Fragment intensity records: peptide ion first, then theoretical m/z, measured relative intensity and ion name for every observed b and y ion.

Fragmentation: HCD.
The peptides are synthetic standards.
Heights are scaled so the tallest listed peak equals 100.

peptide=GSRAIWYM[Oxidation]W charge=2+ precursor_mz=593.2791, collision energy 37
1) Masse 145.061 Int. 1 = b_2
2) Masse 205.097 Int. 37 = y_1
3) Masse 301.162 Int. 22 = b_3
4) Masse 336.185 Int. 4 = b_6²⁺
5) Masse 352.133 Int. 36 = y_2
6) Masse 372.199 Int. 26 = b_4
7) Masse 417.716 Int. 5 = b_7²⁺
8) Masse 485.283 Int. 60 = b_5
9) Masse 491.234 Int. 2 = b_8²⁺
10) Masse 515.196 Int. 2 = y_3
11) Masse 671.362 Int. 100 = b_6
12) Masse 834.426 Int. 93 = b_7
13) Masse 981.461 Int. 14 = b_8

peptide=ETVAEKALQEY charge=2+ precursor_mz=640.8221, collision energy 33
1) Masse 182.081 Int. 100 = y_1
2) Masse 231.098 Int. 37 = b_2
3) Masse 311.124 Int. 10 = y_2
4) Masse 330.166 Int. 11 = b_3
5) Masse 401.203 Int. 9 = b_4
6) Masse 421.735 Int. 1 = b_8²⁺
7) Masse 439.182 Int. 9 = y_3
8) Masse 485.764 Int. 1 = b_9²⁺
9) Masse 530.246 Int. 6 = b_5
10) Masse 658.341 Int. 4 = b_6
11) Masse 729.378 Int. 17 = b_7
12) Masse 751.398 Int. 24 = y_6
13) Masse 842.462 Int. 12 = b_8
14) Masse 880.441 Int. 19 = y_7
15) Masse 951.478 Int. 37 = y_8
16) Masse 970.520 Int. 7 = b_9
17) Masse 1050.547 Int. 14 = y_9
18) Masse 1099.563 Int. 2 = b_10
19) Masse 1151.594 Int. 1 = y_10

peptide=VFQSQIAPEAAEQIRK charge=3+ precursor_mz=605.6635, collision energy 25
1) Masse 147.113 Int. 18 = y_1
2) Masse 247.144 Int. 25 = b_2
3) Masse 375.203 Int. 14 = b_3
4) Masse 521.288 Int. 23 = y_9²⁺
5) Masse 556.807 Int. 22 = y_10²⁺
6) Masse 613.349 Int. 29 = y_11²⁺
7) Masse 677.378 Int. 23 = y_12²⁺
8) Masse 720.894 Int. 100 = y_13²⁺
9) Masse 784.923 Int. 63 = y_14²⁺
10) Masse 858.457 Int. 14 = y_15²⁺

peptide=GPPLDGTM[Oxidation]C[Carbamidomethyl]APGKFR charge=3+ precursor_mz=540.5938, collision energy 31
1) Masse 155.081 Int. 32 = b_2
2) Masse 175.119 Int. 4 = y_1
3) Masse 252.134 Int. 8 = b_3
4) Masse 302.682 Int. 4 = y_5²⁺
5) Masse 322.187 Int. 5 = y_2
6) Masse 365.218 Int. 1 = b_4
7) Masse 450.282 Int. 1 = y_3
8) Masse 480.245 Int. 2 = b_5
9) Masse 491.733 Int. 3 = y_8²⁺
10) Masse 507.304 Int. 3 = y_4
11) Masse 542.257 Int. 1 = y_9²⁺
12) Masse 570.768 Int. 16 = y_10²⁺
13) Masse 604.357 Int. 44 = y_5
14) Masse 628.282 Int. 22 = y_11²⁺
15) Masse 675.394 Int. 8 = y_6
16) Masse 684.824 Int. 16 = y_12²⁺
17) Masse 733.350 Int. 100 = y_13²⁺
18) Masse 835.424 Int. 14 = y_7
19) Masse 982.460 Int. 5 = y_8
20) Masse 1083.507 Int. 1 = y_9
21) Masse 1140.529 Int. 5 = y_10
22) Masse 1255.556 Int. 9 = y_11

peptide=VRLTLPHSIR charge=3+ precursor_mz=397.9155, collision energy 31
1) Masse 175.119 Int. 24 = y_1
2) Masse 235.658 Int. 4 = b_4²⁺
3) Masse 256.177 Int. 7 = b_2
4) Masse 256.651 Int. 25 = y_4²⁺
5) Masse 288.203 Int. 8 = y_2
6) Masse 305.177 Int. 38 = y_5²⁺
7) Masse 340.726 Int. 1 = b_6²⁺
8) Masse 361.719 Int. 1 = y_6²⁺
9) Masse 369.261 Int. 5 = b_3
10) Masse 375.235 Int. 87 = y_3
11) Masse 409.256 Int. 3 = b_7²⁺
12) Masse 452.772 Int. 2 = b_8²⁺
13) Masse 470.309 Int. 58 = b_4
14) Masse 512.294 Int. 78 = y_4
15) Masse 583.393 Int. 100 = b_5
16) Masse 609.347 Int. 52 = y_5
17) Masse 680.445 Int. 3 = b_6
18) Masse 722.431 Int. 2 = y_6
19) Masse 823.478 Int. 2 = y_7

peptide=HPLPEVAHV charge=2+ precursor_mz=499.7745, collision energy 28
1) Masse 118.086 Int. 12 = y_1
2) Masse 235.119 Int. 52 = b_2
3) Masse 255.145 Int. 51 = y_2
4) Masse 326.177 Int. 31 = y_6²⁺
5) Masse 326.182 Int. 31 = y_3
6) Masse 337.187 Int. 1 = b_6²⁺
7) Masse 348.203 Int. 15 = b_3
8) Masse 372.706 Int. 5 = b_7²⁺
9) Masse 382.719 Int. 5 = y_7²⁺
10) Masse 425.251 Int. 7 = y_4
11) Masse 431.245 Int. 30 = y_8²⁺
12) Masse 441.235 Int. 58 = b_8²⁺
13) Masse 554.293 Int. 3 = y_5
14) Masse 574.298 Int. 5 = b_5
15) Masse 651.346 Int. 100 = y_6
16) Masse 673.367 Int. 7 = b_6
17) Masse 744.404 Int. 70 = b_7
18) Masse 764.430 Int. 24 = y_7
19) Masse 861.483 Int. 68 = y_8

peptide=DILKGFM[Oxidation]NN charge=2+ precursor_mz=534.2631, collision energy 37
1) Masse 133.061 Int. 74 = y_1
2) Masse 229.118 Int. 100 = b_2
3) Masse 247.104 Int. 33 = y_2
4) Masse 342.202 Int. 12 = b_3
5) Masse 394.139 Int. 14 = y_3
6) Masse 468.236 Int. 1 = b_8²⁺
7) Masse 470.297 Int. 3 = b_4
8) Masse 527.319 Int. 14 = b_5
9) Masse 541.208 Int. 2 = y_4
10) Masse 598.229 Int. 3 = y_5
11) Masse 674.387 Int. 23 = b_6
12) Masse 726.324 Int. 18 = y_6
13) Masse 821.423 Int. 8 = b_7
14) Masse 839.408 Int. 27 = y_7
15) Masse 935.466 Int. 2 = b_8

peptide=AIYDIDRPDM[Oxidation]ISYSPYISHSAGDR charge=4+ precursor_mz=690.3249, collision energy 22
1) Masse 175.119 Int. 1 = y_1
2) Masse 185.128 Int. 25 = b_2
3) Masse 321.651 Int. 1 = y_6²⁺
4) Masse 347.167 Int. 1 = y_3
5) Masse 348.192 Int. 4 = b_3
6) Masse 365.167 Int. 1 = y_7²⁺
7) Masse 368.181 Int. 1 = y_10³⁺
8) Masse 418.204 Int. 1 = y_4
9) Masse 421.709 Int. 1 = y_8²⁺
10) Masse 463.219 Int. 5 = b_4
11) Masse 472.745 Int. 1 = b_8²⁺
12) Masse 480.557 Int. 1 = y_13³⁺
13) Masse 505.237 Int. 1 = y_5
14) Masse 518.251 Int. 1 = y_14³⁺
15) Masse 530.259 Int. 1 = b_9²⁺
16) Masse 551.767 Int. 8 = y_10²⁺
17) Masse 567.263 Int. 1 = y_15³⁺
18) Masse 576.303 Int. 2 = b_5
19) Masse 595.283 Int. 7 = y_11²⁺
20) Masse 603.777 Int. 3 = b_10²⁺
21) Masse 637.956 Int. 3 = y_17³⁺
22) Masse 642.295 Int. 1 = y_6
23) Masse 660.319 Int. 1 = b_11²⁺
24) Masse 676.815 Int. 7 = y_12²⁺
25) Masse 691.330 Int. 19 = b_6
26) Masse 703.835 Int. 2 = b_12²⁺
27) Masse 720.331 Int. 10 = y_13²⁺
28) Masse 728.332 Int. 19 = y_19³⁺
29) Masse 729.327 Int. 8 = y_7
30) Masse 766.027 Int. 17 = y_20³⁺
31) Masse 776.873 Int. 3 = y_14²⁺
32) Masse 804.369 Int. 32 = y_21³⁺
33) Masse 804.711 Int. 39 = b_21³⁺
34) Masse 828.882 Int. 1 = b_14²⁺
35) Masse 842.411 Int. 1 = y_8
36) Masse 847.431 Int. 2 = b_7
37) Masse 850.391 Int. 1 = y_15²⁺
38) Masse 858.724 Int. 100 = y_22³⁺
39) Masse 896.418 Int. 1 = y_23³⁺
40) Masse 944.484 Int. 1 = b_8
41) Masse 956.431 Int. 1 = y_17²⁺
42) Masse 1059.510 Int. 1 = b_9
43) Masse 1102.528 Int. 2 = y_10
44) Masse 1189.560 Int. 1 = y_11
45) Masse 1206.546 Int. 1 = b_10

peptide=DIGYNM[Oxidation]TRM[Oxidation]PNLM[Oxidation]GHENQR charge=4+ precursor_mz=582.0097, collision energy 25
1) Masse 175.119 Int. 1 = y_1
2) Masse 229.118 Int. 7 = b_2
3) Masse 286.140 Int. 2 = b_3
4) Masse 342.165 Int. 1 = y_5²⁺
5) Masse 370.675 Int. 1 = y_6²⁺
6) Masse 417.220 Int. 1 = y_3
7) Masse 444.193 Int. 1 = y_7²⁺
8) Masse 500.735 Int. 1 = y_8²⁺
9) Masse 505.570 Int. 1 = y_12³⁺
10) Masse 539.252 Int. 1 = y_13³⁺
11) Masse 546.263 Int. 1 = y_4
12) Masse 588.264 Int. 1 = y_14³⁺
13) Masse 606.283 Int. 2 = y_10²⁺
14) Masse 626.279 Int. 12 = y_15³⁺
15) Masse 674.954 Int. 1 = b_17³⁺
16) Masse 679.801 Int. 1 = y_11²⁺
17) Masse 680.633 Int. 7 = y_16³⁺
18) Masse 699.640 Int. 100 = y_17³⁺
19) Masse 737.335 Int. 1 = y_18³⁺
20) Masse 740.343 Int. 2 = y_6
21) Masse 757.851 Int. 1 = y_12²⁺
22) Masse 808.375 Int. 1 = y_13²⁺
23) Masse 881.893 Int. 1 = y_14²⁺
24) Masse 887.379 Int. 1 = y_7
25) Masse 938.914 Int. 1 = y_15²⁺
26) Masse 1000.463 Int. 1 = y_8

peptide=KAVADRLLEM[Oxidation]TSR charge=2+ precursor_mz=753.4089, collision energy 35
1) Masse 175.119 Int. 100 = y_1
2) Masse 200.139 Int. 12 = b_2
3) Masse 262.151 Int. 34 = y_2
4) Masse 299.208 Int. 10 = b_3
5) Masse 363.199 Int. 13 = y_3
6) Masse 485.272 Int. 12 = b_5
7) Masse 510.234 Int. 13 = y_4
8) Masse 511.277 Int. 40 = y_8²⁺
9) Masse 572.313 Int. 6 = b_10²⁺
10) Masse 641.373 Int. 16 = b_6
11) Masse 865.445 Int. 8 = y_7
12) Masse 867.541 Int. 8 = b_8
13) Masse 996.584 Int. 34 = b_9

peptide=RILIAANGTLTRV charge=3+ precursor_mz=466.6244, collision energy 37
1) Masse 118.086 Int. 27 = y_1
2) Masse 270.192 Int. 11 = b_2
3) Masse 274.187 Int. 6 = y_2
4) Masse 375.235 Int. 65 = y_3
5) Masse 383.277 Int. 69 = b_3
6) Masse 488.319 Int. 76 = y_4
7) Masse 496.361 Int. 91 = b_4
8) Masse 567.398 Int. 100 = b_5
9) Masse 589.367 Int. 18 = y_5
10) Masse 638.435 Int. 50 = b_6
11) Masse 646.388 Int. 44 = y_6
12) Masse 752.478 Int. 6 = b_7
13) Masse 760.431 Int. 21 = y_7
14) Masse 809.499 Int. 6 = b_8

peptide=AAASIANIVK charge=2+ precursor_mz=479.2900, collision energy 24
1) Masse 143.081 Int. 63 = b_2
2) Masse 147.113 Int. 9 = y_1
3) Masse 214.119 Int. 23 = b_3
4) Masse 246.181 Int. 6 = y_2
5) Masse 301.151 Int. 12 = b_4
6) Masse 329.218 Int. 5 = y_6²⁺
7) Masse 359.265 Int. 2 = y_3
8) Masse 372.734 Int. 4 = y_7²⁺
9) Masse 408.253 Int. 20 = y_8²⁺
10) Masse 414.235 Int. 4 = b_5
11) Masse 443.771 Int. 5 = y_9²⁺
12) Masse 473.308 Int. 10 = y_4
13) Masse 485.272 Int. 1 = b_6
14) Masse 544.345 Int. 58 = y_5
15) Masse 599.315 Int. 1 = b_7
16) Masse 657.429 Int. 41 = y_6
17) Masse 712.399 Int. 2 = b_8
18) Masse 744.461 Int. 80 = y_7
19) Masse 811.467 Int. 2 = b_9
20) Masse 815.499 Int. 100 = y_8
21) Masse 886.536 Int. 7 = y_9